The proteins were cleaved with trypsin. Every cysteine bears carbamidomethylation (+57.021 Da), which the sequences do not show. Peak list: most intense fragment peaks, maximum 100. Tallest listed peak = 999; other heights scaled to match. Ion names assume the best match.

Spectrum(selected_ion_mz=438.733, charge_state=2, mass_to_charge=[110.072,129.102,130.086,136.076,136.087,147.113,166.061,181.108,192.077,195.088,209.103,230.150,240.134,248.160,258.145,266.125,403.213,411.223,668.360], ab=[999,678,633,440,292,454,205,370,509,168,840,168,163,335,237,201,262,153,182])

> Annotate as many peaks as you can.
* 147.113 = y1 +K
* 248.160 = y2 +T
* 411.223 = y3 +Y
* 668.360 = y6 +GVT
* 403.213 = y7²⁺ +H
* 209.103 = b2 +AH
* 266.125 = b3 +G
* 129.102 = y1-H2O
* 130.086 = y1-NH3
* 230.150 = y2-H2O
* 181.108 = a2
* 195.088 = int(HG)
* 240.134 = int(GVT-H2O)
* 258.145 = int(GVT)
* 110.072 = imm. H
* 136.076 = imm. Y

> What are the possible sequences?
- AHGVTYTK	near certain

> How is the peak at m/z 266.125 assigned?
The signal at m/z 266.125 is annotated b3: the first 3 residues (AHG), charge 1+.